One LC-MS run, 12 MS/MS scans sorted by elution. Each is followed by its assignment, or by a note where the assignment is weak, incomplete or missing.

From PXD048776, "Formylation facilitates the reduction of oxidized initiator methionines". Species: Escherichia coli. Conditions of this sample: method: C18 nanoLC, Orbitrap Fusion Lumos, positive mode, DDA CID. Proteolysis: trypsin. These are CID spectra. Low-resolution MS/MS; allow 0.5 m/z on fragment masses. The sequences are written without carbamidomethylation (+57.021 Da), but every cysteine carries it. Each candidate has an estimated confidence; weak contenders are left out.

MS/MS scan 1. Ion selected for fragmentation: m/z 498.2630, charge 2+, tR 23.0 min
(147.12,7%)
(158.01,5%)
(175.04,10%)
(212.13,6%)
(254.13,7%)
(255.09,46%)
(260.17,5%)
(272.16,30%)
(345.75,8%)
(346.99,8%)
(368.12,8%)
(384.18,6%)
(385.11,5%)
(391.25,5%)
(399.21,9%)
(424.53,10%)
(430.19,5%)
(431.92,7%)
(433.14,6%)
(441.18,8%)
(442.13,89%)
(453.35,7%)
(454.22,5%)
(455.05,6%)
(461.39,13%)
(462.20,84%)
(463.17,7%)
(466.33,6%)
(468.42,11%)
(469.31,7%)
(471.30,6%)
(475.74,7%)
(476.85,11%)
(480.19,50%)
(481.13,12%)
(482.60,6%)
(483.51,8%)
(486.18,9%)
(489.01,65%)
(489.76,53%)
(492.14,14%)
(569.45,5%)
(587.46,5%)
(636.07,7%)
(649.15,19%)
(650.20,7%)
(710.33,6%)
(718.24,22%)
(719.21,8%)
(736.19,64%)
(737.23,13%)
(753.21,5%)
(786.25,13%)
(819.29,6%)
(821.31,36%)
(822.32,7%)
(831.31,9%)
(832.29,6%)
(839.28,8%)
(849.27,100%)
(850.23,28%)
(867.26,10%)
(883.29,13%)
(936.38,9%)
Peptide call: REISM(+31.99)SIK
Match confidence: fairly high, 90%
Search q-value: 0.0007; Stretches of unproven order: none
Peak labels: 849.27 [b7], 489.01 [prec-H2O++], 736.19 [b6], 850.23 [b7 isotope], 718.24 [b6-H2O], 649.15 [b5], 492.14 [y4-H2O], 737.23 [b6 isotope], 486.18 [b4], 831.31 [b7-H2O], 399.21 [b3], 839.28 [y7], 650.20 [b5 isotope], 147.12 [y1], 710.33 [y6], 260.17 [y2]

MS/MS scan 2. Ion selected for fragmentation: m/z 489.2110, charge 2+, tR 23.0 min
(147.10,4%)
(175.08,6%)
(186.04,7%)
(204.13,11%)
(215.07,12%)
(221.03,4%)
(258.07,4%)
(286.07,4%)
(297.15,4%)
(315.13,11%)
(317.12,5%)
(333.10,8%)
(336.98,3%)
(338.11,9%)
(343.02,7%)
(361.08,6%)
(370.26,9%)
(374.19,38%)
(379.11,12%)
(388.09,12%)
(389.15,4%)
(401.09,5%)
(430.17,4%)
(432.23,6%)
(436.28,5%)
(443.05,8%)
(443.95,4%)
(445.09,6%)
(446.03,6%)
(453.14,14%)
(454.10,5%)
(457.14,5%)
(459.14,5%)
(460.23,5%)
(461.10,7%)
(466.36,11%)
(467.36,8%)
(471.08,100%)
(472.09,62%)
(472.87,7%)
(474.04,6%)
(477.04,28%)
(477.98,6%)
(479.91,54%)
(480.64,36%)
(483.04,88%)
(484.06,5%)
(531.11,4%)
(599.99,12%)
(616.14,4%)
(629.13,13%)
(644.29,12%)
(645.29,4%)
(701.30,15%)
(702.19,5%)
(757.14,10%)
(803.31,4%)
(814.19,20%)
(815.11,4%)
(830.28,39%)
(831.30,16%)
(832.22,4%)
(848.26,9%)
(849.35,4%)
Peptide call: YGQM(+31.99)QYR
Match confidence: fairly high, 90%
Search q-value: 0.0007; Stretches of unproven order: M4-Q5
Peak labels: 479.91 [prec-H2O++], 814.19 [y6], 629.13 [y4], 379.11 [y5++], 315.13 [y4++], 757.14 [y5], 338.11 [y2], 175.08 [y1], 803.31 [b6], 221.03 [b2], 815.11 [y6 isotope]

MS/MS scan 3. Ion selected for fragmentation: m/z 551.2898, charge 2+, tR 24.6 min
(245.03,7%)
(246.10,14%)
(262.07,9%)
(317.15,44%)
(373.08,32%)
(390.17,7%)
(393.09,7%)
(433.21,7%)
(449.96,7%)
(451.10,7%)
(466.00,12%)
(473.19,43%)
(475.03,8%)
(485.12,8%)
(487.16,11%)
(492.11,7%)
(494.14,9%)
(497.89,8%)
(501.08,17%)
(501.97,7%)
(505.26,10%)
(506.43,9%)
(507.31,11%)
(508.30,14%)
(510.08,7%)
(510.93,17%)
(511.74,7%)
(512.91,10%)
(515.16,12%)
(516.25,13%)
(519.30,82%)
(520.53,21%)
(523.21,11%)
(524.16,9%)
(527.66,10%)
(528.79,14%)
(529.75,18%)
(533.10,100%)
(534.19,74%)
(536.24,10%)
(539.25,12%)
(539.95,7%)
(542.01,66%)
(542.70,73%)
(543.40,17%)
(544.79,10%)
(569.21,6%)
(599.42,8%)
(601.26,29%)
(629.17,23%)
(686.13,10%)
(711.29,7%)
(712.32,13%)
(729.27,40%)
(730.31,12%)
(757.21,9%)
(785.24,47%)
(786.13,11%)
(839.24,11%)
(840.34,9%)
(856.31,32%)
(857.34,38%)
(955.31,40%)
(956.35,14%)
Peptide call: (+26.02)-M(+15.99)AQQQGVAVK
Match confidence: fairly high, 90%
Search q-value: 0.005; Stretches of unproven order: M1-A2
Peak labels: 542.01 [prec-H2O++], 785.24 [b7], 317.15 [y3], 473.19 [y5], 955.31 [b9], 729.27 [y7], 857.34 [y8], 373.08 [b3], 856.31 [b8], 601.26 [y6], 629.17 [b5], 501.08 [b4], 956.35 [b9 isotope], 246.10 [y2], 712.32 [y7-NH3], 730.31 [y7 isotope], 786.13 [b7 isotope], 839.24 [b8-NH3], 686.13 [b6], 757.21 [a7], 245.03 [b2], 501.97 [b4 isotope], 711.29 [y7-H2O]

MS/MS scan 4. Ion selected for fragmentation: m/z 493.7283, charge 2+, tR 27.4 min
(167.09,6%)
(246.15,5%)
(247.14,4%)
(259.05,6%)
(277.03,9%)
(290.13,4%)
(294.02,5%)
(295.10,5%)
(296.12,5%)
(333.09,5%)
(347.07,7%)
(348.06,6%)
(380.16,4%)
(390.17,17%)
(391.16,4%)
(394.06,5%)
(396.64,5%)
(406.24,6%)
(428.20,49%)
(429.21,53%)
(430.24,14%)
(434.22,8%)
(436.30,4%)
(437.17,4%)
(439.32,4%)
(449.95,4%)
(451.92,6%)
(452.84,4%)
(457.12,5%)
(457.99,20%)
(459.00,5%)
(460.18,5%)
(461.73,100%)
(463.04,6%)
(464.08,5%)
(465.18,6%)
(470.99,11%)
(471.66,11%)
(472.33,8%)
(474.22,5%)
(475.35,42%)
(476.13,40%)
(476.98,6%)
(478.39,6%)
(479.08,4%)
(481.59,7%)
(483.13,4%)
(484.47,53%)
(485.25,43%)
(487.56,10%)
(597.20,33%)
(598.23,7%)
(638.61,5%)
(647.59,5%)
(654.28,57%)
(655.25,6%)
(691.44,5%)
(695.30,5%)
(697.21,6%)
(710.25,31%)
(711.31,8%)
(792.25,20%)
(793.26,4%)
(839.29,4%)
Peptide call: M(+15.99)EIYTGEK
Match confidence: high, 99%
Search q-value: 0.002; Stretches of unproven order: M1-E2, E7-K8
Peak labels: 654.28 [b5], 484.47 [prec-H2O++], 597.20 [y5], 710.25 [y6], 390.17 [b3], 277.03 [b2], 711.31 [b6], 434.22 [y4], 598.23 [y5 isotope], 655.25 [b5 isotope], 333.09 [y3], 391.16 [b3 isotope]

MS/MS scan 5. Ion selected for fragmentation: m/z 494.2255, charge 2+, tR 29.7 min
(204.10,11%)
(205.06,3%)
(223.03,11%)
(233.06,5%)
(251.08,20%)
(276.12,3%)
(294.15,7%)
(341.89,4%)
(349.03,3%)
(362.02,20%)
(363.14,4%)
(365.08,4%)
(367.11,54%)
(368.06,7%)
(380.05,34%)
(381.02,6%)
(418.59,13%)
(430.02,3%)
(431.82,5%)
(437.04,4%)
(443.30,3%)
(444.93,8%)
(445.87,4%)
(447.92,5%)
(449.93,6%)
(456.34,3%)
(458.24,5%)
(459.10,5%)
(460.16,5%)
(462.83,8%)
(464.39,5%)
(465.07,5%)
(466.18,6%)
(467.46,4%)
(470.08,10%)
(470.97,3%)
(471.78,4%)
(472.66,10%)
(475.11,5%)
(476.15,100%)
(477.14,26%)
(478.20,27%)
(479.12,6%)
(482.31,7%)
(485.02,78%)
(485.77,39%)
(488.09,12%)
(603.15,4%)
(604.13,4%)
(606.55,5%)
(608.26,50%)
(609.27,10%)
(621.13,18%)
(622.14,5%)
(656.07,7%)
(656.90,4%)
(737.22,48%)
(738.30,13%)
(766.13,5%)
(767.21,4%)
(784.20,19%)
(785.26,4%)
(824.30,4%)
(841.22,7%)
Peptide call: M(+31.99)SELQYGK
Match confidence: fairly high, 90%
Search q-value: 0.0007; Stretches of unproven order: M1-S2, L4-Q5
Peak labels: 485.02 [prec-H2O++], 367.11 [y3], 608.26 [y5], 737.22 [y6], 380.05 [b3], 478.20 [y4-NH3], 251.08 [b2], 362.02 [b3-H2O], 784.20 [b6], 621.13 [b5], 738.30 [y6 isotope], 204.10 [y2], 223.03 [a2], 609.27 [y5 isotope], 841.22 [b7], 368.06 [y3 isotope], 381.02 [b3 isotope], 479.12 [y4-NH3 isotope], 766.13 [b6-H2O], 233.06 [b2-H2O], 475.11 [b4-H2O], 622.14 [b5 isotope], 604.13 [b5-NH3], 363.14 [b3-H2O isotope], 785.26 [b6 isotope], 603.15 [b5-H2O]

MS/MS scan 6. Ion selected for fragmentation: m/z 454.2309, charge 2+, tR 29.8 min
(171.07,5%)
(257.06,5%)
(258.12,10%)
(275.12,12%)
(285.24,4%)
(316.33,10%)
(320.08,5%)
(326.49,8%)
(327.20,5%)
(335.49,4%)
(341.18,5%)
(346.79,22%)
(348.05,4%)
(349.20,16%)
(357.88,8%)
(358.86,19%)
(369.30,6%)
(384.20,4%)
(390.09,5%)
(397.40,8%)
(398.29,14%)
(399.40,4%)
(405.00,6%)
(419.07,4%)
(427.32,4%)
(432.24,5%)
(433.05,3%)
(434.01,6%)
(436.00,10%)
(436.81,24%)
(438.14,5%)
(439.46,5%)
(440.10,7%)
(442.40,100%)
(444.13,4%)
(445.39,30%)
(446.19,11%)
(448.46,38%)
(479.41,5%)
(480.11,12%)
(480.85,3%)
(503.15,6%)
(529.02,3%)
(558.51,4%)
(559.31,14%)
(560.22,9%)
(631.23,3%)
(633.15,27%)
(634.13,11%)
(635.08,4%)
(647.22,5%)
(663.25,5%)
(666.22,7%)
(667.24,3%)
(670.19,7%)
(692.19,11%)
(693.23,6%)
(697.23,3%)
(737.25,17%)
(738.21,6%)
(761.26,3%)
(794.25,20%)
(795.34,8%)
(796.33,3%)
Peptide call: LGAM(+31.99)LDQK
Match confidence: fairly high, 90%
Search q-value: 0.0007; Stretches of unproven order: none
Peak labels: 445.39 [prec-H2O++], 633.15 [b6], 794.25 [y7], 737.25 [y6], 275.12 [y2], 634.13 [b6 isotope], 258.12 [y2-NH3], 795.34 [y7 isotope], 666.22 [y5], 405.00 [b4], 503.15 [y4], 738.21 [y6 isotope], 257.06 [y2-H2O], 171.07 [b2], 390.09 [y3], 761.26 [b7], 667.24 [y5 isotope]

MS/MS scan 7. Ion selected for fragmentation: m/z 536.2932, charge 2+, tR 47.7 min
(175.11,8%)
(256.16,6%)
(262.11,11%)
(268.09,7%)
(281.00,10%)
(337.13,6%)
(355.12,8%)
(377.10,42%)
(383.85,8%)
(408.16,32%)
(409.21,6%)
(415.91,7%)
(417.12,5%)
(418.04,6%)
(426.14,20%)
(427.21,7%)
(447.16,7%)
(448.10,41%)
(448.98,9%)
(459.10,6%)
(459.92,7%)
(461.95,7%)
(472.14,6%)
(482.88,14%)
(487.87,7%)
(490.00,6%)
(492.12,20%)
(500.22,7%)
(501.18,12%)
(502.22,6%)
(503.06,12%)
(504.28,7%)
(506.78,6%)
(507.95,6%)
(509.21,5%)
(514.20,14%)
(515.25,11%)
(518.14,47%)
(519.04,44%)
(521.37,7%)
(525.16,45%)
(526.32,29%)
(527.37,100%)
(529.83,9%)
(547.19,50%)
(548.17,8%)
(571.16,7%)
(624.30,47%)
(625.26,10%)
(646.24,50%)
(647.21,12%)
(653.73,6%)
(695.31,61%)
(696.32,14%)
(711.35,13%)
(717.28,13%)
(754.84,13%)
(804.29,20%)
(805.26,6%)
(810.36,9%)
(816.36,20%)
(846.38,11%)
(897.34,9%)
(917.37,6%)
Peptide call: (+26.02)-GALSAVVADSR
Match confidence: fairly high, 85%
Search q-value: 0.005; Stretches of unproven order: G1-A2
Peak labels: 527.37 [prec-H2O++], 695.31 [b8], 646.24 [y6], 547.19 [y5], 624.30 [b7], 525.16 [b6], 377.10 [y3], 448.10 [y4], 408.16 [b5-H2O], 426.14 [b5], 804.29 [y8], 696.32 [b8 isotope], 717.28 [y7], 647.21 [y6 isotope], 262.11 [y2], 625.26 [b7 isotope], 897.34 [b10], 810.36 [b9], 448.98 [y4 isotope], 355.12 [b4], 548.17 [y5 isotope], 175.11 [y1], 427.21 [b5 isotope], 268.09 [b3], 917.37 [y9], 409.21 [b5-H2O isotope], 337.13 [b4-H2O], 805.26 [y8 isotope]

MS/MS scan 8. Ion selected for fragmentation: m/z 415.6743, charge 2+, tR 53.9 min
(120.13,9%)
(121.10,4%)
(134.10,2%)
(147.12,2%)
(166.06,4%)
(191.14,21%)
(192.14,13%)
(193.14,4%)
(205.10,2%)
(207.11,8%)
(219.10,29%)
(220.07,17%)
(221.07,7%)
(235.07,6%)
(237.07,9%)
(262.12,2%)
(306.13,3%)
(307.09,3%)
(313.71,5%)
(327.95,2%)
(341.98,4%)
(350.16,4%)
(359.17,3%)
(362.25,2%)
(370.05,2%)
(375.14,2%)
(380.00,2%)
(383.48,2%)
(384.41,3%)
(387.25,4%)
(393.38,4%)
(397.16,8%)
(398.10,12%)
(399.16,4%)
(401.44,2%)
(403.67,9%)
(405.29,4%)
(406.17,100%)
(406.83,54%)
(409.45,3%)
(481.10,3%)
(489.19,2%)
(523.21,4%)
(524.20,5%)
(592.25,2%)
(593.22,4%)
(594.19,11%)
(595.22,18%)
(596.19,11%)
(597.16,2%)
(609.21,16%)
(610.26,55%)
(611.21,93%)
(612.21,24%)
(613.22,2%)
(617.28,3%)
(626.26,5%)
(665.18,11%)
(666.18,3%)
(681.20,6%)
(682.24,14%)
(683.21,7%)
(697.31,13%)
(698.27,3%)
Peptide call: YADMLAM(+15.99)
Match confidence: low, 40%
Lower-ranked matches: YADM(+15.99)LAM (very low, 25%)
Positional isomers that this scan does not fully resolve.
Peak labels, taking the likeliest candidate: 406.83 [prec-H2O++], 219.10 [y2-H2O], 594.19 [b5], 665.18 [b6], 237.07 [y2], 207.11 [a2], 235.07 [b2], 166.06 [y1], 666.18 [b6 isotope]

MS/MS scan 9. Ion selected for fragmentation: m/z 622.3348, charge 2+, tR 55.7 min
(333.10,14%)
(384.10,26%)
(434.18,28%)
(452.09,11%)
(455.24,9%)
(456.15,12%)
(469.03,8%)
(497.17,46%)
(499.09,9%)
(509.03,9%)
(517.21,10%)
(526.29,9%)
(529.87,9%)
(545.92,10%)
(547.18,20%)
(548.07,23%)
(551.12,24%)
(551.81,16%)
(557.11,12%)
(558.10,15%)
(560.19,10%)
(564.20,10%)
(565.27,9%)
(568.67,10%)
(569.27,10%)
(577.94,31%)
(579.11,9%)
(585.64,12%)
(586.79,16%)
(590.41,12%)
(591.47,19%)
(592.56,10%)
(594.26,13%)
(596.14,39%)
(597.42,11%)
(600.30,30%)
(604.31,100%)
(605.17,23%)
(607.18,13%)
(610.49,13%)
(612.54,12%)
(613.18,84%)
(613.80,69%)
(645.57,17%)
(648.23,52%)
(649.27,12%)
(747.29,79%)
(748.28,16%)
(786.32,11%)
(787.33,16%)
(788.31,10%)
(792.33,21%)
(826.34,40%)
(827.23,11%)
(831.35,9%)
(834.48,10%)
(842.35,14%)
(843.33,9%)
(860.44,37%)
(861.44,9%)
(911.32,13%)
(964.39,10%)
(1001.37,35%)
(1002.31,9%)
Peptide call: (+26.02)-DNQIVTLTASR
Match confidence: medium, 80%
Peak labels: 613.18 [prec-H2O++], 747.29 [y7], 648.23 [y6], 497.17 [b4], 596.14 [b5], 860.44 [y8], 434.18 [y4], 384.10 [b3], 792.33 [b7-H2O], 547.18 [y5], 748.28 [y7 isotope], 551.81 [y10++], 333.10 [y3], 911.32 [b8], 649.27 [y6 isotope], 964.39 [b9-H2O], 861.44 [y8 isotope]

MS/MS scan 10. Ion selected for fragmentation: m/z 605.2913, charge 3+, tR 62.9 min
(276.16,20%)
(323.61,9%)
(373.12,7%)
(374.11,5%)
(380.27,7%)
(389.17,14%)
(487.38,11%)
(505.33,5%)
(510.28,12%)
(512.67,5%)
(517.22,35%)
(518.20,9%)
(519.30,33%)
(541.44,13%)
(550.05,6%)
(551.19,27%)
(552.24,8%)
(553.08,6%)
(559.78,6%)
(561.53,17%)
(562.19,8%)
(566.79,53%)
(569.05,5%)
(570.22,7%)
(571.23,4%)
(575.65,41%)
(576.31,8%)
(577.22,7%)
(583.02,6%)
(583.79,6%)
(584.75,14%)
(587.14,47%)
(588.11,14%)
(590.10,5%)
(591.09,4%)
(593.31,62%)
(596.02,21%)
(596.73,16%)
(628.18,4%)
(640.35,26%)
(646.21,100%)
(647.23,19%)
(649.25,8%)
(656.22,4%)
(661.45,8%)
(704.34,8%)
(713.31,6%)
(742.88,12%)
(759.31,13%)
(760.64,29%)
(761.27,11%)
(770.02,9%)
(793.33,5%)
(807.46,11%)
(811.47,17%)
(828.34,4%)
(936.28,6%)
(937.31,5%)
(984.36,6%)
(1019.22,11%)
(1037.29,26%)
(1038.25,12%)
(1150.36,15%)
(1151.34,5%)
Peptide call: EAEYKDW(+31.99)TIEQITR
Match confidence: fairly high, 85%
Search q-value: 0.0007; Stretches of unproven order: E1-A2, K5-T8, T13-R14
Peak labels: 646.21 [y5], 593.31 [a5], 575.65 [b9-H2O++], 517.22 [y4], 519.30 [b8-H2O++], 1037.29 [b8-H2O], 640.35 [b10-H2O++], 276.16 [y2], 647.23 [y5 isotope], 811.47 [b13-H2O++], 1150.36 [b9-H2O], 389.17 [y3], 584.75 [b9++], 759.31 [y6], 742.88 [y11++], 1038.25 [b8-H2O isotope], 807.46 [y12++], 323.61 [y5++], 518.20 [y4 isotope], 770.02 [b12++], 661.45 [y10++], 649.25 [b10++], 704.34 [b11-H2O++], 380.27 [y6++], 713.31 [b11++], 936.28 [b7-H2O], 1151.34 [b9-H2O isotope], 628.18 [y5-H2O]

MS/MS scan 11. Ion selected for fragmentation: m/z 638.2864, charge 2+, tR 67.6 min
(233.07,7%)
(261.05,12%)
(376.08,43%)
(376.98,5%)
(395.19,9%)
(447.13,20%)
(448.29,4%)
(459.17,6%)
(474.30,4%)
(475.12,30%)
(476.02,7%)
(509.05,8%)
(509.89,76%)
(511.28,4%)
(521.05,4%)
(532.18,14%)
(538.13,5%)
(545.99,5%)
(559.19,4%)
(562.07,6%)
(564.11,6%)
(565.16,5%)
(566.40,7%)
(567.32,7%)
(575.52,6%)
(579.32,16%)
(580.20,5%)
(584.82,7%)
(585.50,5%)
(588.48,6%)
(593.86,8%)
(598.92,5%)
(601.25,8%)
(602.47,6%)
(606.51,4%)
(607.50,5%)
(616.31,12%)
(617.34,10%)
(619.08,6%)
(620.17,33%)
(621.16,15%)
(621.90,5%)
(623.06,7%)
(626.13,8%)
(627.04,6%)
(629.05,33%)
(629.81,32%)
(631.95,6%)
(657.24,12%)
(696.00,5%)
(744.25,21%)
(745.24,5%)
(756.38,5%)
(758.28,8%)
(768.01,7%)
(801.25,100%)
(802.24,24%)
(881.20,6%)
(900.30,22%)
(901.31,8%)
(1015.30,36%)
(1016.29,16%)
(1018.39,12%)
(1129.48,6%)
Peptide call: (+26.02)-YADVGSFDYGR
Match confidence: fairly high, 90%
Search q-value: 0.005; Stretches of unproven order: Y1-A2, F7-D8, Y9-R11
Peak labels: 801.25 [y7], 376.08 [b3], 1015.30 [y9], 629.05 [prec-H2O++], 475.12 [b4], 802.24 [y7 isotope], 900.30 [y8], 744.25 [y6], 447.13 [a4], 1016.29 [y9 isotope], 532.18 [b5], 657.24 [y5], 261.05 [b2], 395.19 [y3], 901.31 [y8 isotope], 601.25 [b6-H2O], 476.02 [b4 isotope], 233.07 [a2], 619.08 [b6], 881.20 [b8], 376.98 [b3 isotope], 745.24 [y6 isotope]

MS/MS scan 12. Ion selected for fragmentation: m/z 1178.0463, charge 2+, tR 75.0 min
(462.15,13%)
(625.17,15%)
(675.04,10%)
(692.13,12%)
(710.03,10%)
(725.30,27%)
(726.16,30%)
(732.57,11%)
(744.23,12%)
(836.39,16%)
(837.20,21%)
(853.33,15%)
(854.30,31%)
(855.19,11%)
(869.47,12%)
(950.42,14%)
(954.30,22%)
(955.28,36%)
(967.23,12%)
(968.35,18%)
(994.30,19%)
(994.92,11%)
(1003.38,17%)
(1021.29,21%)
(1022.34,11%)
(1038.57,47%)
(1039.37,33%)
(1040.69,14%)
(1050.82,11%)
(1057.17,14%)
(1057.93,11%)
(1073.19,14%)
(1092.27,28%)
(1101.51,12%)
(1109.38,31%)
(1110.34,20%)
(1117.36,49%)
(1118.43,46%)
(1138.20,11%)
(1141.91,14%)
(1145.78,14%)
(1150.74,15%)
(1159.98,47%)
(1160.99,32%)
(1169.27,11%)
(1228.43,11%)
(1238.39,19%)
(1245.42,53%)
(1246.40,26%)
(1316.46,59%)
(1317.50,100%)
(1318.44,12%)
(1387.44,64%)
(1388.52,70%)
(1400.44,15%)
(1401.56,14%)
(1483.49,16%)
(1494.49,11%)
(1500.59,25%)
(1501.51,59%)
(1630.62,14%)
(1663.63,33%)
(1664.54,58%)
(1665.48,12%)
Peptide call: YDAN(+0.98)NIYLAAQYTQTYNATR
Match confidence: low, 45%
Lower-ranked matches: YDANN(+0.98)IYLAAQYTQTYNATR (low, 40%)
Positional isomers that this scan does not fully resolve.
Peak labels, taking the likeliest candidate: 1387.44 [y12], 1316.46 [y11], 1245.42 [y10], 1117.36 [y9], 1663.63 [y14], 1092.27 [b10-H2O], 725.30 [y6], 1246.40 [y10 isotope], 1500.59 [y13], 954.30 [y8], 837.20 [b7-H2O], 1021.29 [b9-H2O], 1238.39 [b11], 968.35 [b8], 1003.38 [y17++], 853.33 [y7], 1630.62 [b14], 692.13 [b6], 1228.43 [y10-NH3], 855.19 [b7], 675.04 [b6-NH3]